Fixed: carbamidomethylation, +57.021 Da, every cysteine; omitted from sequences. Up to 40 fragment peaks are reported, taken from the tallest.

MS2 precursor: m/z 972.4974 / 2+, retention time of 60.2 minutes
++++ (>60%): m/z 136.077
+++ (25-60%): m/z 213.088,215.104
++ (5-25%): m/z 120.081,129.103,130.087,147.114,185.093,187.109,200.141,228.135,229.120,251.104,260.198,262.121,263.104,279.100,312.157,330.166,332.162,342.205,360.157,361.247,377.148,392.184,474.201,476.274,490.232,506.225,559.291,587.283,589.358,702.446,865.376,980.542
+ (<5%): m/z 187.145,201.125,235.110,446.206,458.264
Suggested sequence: VDYPDFNLYDLLDTLK
P(correct): 99%
Mods: none; Formula: C91H134N18O29; Calculated monoisotopic mass: 1942.9564 Da; Error: +12.3 ppm; Intensity explained: 94%; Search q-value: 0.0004; Neutral mass: 1942.980 Da
Peak identities: 147.114 is y1 +K, 260.198 is y2 +L, 361.247 is y3 +T, 476.274 is y4 +D, 589.358 is y5 +L, 702.446 is y6 +L, 980.542 is y8 +YD, 215.104 is b2 +VD, 129.103 is y1-H2O, 130.087 is y1-NH3, 458.264 is y4-H2O, 360.157 is b3-H2O, 187.109 is a2, 185.093 is PD-CO internal, 200.141 is NL-CO internal, 201.125 is DL-CO internal, 213.088 is PD internal, 228.135 is NL internal, 229.120 is DL internal, 235.110 is DF-CO internal, 251.104 is DY-CO internal, 262.121 is FN internal, 263.104 is DF internal, 279.100 is DY internal, 312.157 is LDT-H2O internal, 330.166 is LDT internal, 342.205 is DLL internal, 377.148 is DFN internal, 392.184 is LYD internal, 474.201 is PDFN internal, 490.232 is DFNL internal, 506.225 is NLYD internal, 587.283 is PDFNL internal, 120.081 is Imm-F, 136.077 is Imm-Y

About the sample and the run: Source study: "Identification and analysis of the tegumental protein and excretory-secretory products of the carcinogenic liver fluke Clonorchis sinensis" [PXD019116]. The study's record names Rattus norvegicus and Clonorchis sinensis. Recorded for this sample: time: adult stage. Enzyme used for proteolysis: trypsin. Acquired on LTQ Orbitrap Elite.